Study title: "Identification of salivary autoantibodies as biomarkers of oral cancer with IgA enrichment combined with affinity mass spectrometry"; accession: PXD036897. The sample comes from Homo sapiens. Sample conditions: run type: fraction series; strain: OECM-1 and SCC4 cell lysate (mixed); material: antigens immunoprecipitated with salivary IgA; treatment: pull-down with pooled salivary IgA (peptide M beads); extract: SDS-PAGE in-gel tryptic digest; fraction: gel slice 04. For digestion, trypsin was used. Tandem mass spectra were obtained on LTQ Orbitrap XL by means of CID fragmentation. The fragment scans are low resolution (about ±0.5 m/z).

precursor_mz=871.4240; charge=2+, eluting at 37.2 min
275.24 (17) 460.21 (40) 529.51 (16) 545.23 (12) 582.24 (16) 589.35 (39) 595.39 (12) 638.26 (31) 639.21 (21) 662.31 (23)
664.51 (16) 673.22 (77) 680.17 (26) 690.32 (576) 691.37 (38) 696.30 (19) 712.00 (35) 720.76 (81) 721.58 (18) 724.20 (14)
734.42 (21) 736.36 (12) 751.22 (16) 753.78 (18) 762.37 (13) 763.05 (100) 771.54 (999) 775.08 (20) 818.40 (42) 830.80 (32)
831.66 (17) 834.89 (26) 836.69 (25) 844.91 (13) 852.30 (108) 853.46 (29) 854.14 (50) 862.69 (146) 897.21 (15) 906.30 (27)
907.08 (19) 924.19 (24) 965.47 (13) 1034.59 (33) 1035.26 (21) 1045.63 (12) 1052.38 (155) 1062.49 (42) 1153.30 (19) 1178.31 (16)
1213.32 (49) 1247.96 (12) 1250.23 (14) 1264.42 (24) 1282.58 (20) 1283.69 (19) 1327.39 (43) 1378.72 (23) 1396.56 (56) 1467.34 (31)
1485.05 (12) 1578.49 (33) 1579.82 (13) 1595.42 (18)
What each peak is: y4 at 460.21, y5 at 589.35, b6-H2O at 662.31, y6-NH3 at 673.22, b6 at 680.17, y6 at 690.32, y6 iso1 at 691.37, y12^2 at 720.76, b13^2 at 734.42, y13^2 at 771.54, y7 at 818.40, p-H2O^2 at 862.69, b8-H2O at 906.30, b8 at 924.19, b9-H2O at 1034.59, b9-NH3 at 1035.26, b9 at 1052.38, y9 at 1062.49, y10 at 1213.32, b11-H2O at 1264.42, y11 at 1327.39, b12-H2O at 1378.72, b12 at 1396.56
Assignment: TVTINC(+47.98)PFKTENAQK
ID confidence: 90%
Also possible: none found
Modified residues: trioxidation on C6 | Monoisotopic mass: 1740.8352 Da | Matched intensity: 73% | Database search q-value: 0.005 | Protein match: Polymeric immunoglobulin receptor (PIGR, P01833) | Organism: Homo sapiens | Order not shown by the fragments: T1-V2, P7-F8, Q14-K15